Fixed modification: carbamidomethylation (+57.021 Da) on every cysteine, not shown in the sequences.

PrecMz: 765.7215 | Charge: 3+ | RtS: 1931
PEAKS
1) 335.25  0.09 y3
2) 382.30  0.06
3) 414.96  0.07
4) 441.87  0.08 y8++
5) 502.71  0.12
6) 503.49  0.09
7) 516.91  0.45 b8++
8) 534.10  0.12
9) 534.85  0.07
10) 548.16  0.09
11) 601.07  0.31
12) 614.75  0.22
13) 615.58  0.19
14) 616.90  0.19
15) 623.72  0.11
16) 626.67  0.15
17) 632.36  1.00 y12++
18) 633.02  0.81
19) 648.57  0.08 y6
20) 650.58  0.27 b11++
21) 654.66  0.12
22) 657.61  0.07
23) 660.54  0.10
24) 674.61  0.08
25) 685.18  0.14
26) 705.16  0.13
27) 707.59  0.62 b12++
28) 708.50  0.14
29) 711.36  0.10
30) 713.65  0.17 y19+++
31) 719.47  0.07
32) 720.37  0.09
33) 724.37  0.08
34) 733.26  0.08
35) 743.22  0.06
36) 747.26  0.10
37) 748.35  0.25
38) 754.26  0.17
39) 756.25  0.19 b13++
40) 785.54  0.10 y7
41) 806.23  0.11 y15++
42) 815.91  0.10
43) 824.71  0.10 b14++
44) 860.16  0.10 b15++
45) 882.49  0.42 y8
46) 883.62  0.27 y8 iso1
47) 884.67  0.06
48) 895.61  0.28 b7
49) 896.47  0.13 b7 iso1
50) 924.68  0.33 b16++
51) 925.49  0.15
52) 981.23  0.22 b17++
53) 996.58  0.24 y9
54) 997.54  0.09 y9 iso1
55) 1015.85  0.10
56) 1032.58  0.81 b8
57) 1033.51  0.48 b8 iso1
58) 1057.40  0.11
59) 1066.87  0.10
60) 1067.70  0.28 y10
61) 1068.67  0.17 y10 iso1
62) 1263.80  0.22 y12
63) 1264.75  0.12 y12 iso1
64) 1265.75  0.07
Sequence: [Formyl]-EQDQRPLHPVANPHAEISTK [0.85]; else other [0.15]
Modified residues: formylation on the N-terminus | Chemical formula: C98H155N31O33 | Error: +1.0 ppm | Share of listed intensity explained: 59% | Backbone bonds with an ion: 12 of 19 | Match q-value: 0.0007 | Observed mass: 2294.143 Da

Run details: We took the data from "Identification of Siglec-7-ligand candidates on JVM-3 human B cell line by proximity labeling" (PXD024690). Material from Homo sapiens was analysed. Recorded for this sample: strain: JVM-3; material: cells; treatment: Siglec-7-Fc bait; extract: streptavidin pull-down of proximity-biotinylated proteins. Digestion of the proteins employed trypsin. Acquisition: CID on LTQ Orbitrap Elite. Fragment masses are of low resolution, good to about 0.5 m/z.